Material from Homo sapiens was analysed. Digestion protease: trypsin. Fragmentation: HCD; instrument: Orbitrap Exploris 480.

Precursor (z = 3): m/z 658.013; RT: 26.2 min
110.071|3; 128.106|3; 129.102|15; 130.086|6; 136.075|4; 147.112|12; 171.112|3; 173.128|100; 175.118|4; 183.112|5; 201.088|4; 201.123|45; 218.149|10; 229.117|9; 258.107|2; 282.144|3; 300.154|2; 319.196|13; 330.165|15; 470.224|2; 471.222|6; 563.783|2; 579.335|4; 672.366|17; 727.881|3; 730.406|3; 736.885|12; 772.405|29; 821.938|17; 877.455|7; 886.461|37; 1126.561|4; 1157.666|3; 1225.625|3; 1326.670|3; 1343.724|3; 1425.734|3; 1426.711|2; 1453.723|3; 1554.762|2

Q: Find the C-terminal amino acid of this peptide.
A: Lysine, symbol K.

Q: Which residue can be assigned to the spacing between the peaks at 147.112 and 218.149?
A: Between the peaks lies a gap of 71.037, matching alanine (A), for which the residue mass is 71.037.

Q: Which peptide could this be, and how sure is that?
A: TVEVAEGEAVRTPQSVTAK (very high)

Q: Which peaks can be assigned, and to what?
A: {"y1-H2O": 129.10, "y1-NH3": 130.09, "y1": 147.11, "VA internal": 171.11, "a2": 173.13, "b2-H2O": 183.11, "AE internal": 201.09, "b2": 201.12, "y2": 218.15, "VE internal": 229.12, "AEG internal": 258.11, "EVA-H2O internal": 282.14, "EVA internal": 300.15, "y3": 319.20, "b3": 330.17, "y11²⁺": 579.34, "y13²⁺": 672.37, "y14-H2O²⁺": 727.88, "y7": 730.41, "y14²⁺": 736.89, "y15²⁺": 772.41, "y16²⁺": 821.94, "y17-H2O²⁺": 877.46, "y17²⁺": 886.46, "y11": 1157.67, "y13": 1343.72, "b15": 1554.76}

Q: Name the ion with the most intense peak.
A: m/z 173.128 is a2: the first 2 residues (TV), charge 1+, minus CO.

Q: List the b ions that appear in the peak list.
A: b2, b3 and b15.